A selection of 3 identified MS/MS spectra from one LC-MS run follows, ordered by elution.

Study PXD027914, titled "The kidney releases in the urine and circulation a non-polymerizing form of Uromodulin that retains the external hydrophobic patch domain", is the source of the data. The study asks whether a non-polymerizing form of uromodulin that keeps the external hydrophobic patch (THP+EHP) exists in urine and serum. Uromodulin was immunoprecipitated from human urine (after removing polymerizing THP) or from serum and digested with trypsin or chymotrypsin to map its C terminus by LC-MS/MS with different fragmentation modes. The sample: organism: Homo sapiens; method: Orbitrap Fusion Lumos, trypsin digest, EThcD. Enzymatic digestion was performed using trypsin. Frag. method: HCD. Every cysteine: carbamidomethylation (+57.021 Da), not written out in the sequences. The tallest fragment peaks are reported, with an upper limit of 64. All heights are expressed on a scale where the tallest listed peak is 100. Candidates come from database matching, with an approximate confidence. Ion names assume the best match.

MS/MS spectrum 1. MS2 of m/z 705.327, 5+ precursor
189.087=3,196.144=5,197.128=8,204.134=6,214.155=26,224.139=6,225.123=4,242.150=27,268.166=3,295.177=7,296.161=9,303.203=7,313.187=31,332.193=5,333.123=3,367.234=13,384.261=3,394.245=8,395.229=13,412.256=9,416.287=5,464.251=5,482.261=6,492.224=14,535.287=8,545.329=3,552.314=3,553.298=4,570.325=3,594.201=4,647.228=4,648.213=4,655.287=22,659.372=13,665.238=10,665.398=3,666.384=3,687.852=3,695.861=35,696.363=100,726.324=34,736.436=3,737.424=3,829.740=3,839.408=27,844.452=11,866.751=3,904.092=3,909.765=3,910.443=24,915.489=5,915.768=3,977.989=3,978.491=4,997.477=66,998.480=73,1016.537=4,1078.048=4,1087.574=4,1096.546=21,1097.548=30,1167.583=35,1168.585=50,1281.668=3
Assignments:
303.203	y3
416.287	y4
545.329	y5
659.372	y6
844.452	y8
915.489	y9
1016.537	y10
1087.574	y11
977.989	y18++
1078.048	y20++
829.740	y23+++
915.768	y25+++
189.087	b2
594.201	b5
665.238	b6
535.287	y11-H2O++
647.228	b6-H2O
648.213	b6-NH3
978.491	y18++ iso1
Proposed peptide: TSMCNALEEM(+15.99)GQTVEVHHHEVATAGQNEIGVK
Confidence: 0.90
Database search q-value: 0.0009 | Measured neutral mass: 3521.599 Da

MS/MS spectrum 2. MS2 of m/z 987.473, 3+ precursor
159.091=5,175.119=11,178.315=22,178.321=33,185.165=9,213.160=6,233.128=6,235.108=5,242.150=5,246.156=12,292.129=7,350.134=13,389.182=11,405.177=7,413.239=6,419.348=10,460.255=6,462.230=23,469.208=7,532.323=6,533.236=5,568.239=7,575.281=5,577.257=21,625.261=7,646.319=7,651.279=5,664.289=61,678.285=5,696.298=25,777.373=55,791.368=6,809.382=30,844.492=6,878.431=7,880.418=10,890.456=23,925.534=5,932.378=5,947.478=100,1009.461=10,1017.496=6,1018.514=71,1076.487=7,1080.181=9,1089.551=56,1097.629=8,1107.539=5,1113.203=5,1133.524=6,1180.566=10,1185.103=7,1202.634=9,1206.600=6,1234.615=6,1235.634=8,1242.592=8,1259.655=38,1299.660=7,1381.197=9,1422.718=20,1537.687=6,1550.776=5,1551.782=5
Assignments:
175.119	y1
246.156	y2
462.230	y4
577.257	y5
664.289	y6
777.373	y7
890.456	y8
947.478	y9
1018.514	y10
1089.551	y11
1202.634	y12
1259.655	y13
1422.718	y14
1550.776	y15
235.108	b2
350.134	b3
568.239	b5
625.261	b6
696.298	b7
809.382	b8
880.418	b9
1009.461	b10
1537.687	b15
678.285	b7-H2O
791.368	b8-H2O
242.150	internal GAI
292.129	internal QY
405.177	internal ADFA
1551.782	y15 iso1
Proposed peptide: YADFAGAIAEANNTQYGLAAGLLSDSEAR with an M+1 precursor
Confidence: 0.90
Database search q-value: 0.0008 | Measured neutral mass: 2959.397 Da (M+1 peak)

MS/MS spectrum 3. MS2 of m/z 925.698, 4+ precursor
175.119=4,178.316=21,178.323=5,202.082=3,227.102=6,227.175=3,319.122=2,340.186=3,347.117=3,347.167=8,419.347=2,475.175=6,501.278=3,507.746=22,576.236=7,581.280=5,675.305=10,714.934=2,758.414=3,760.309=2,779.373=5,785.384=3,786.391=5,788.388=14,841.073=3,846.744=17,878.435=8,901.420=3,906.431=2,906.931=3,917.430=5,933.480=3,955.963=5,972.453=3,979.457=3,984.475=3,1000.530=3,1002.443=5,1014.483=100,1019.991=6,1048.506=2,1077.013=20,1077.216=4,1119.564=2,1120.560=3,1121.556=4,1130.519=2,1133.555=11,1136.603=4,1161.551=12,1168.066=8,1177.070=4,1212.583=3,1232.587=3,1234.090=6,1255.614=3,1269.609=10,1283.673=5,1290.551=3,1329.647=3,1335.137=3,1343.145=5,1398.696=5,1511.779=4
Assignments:
175.119	y1
347.167	y3
576.236	y5
675.305	y6
788.388	y7
917.430	y8
1014.483	y9
507.746	y9++
1161.551	y10
581.280	y10++
1232.587	y11
347.117	b2
475.175	b3
760.309	b6
1002.443	b8
1212.583	b10
906.431	b15++
955.963	b16++
984.475	b17++
1019.991	b18++
1048.506	b19++
1077.013	b20++
1133.555	b21++
1177.070	b22++
1234.090	b23++
1269.609	b24++
846.744	b24+++
1343.145	b25++
1168.066	b22-H2O++
319.122	a2
202.082	internal SN
227.102	internal PE
340.186	internal PEL
906.931	b15++ iso1
Proposed peptide: CWQLGDKNPISFIHDVGAGGLSNAFPELVNDGDR with an M+1 precursor
Confidence: 0.99
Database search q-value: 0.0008 | Measured neutral mass: 3698.763 Da (M+1 peak)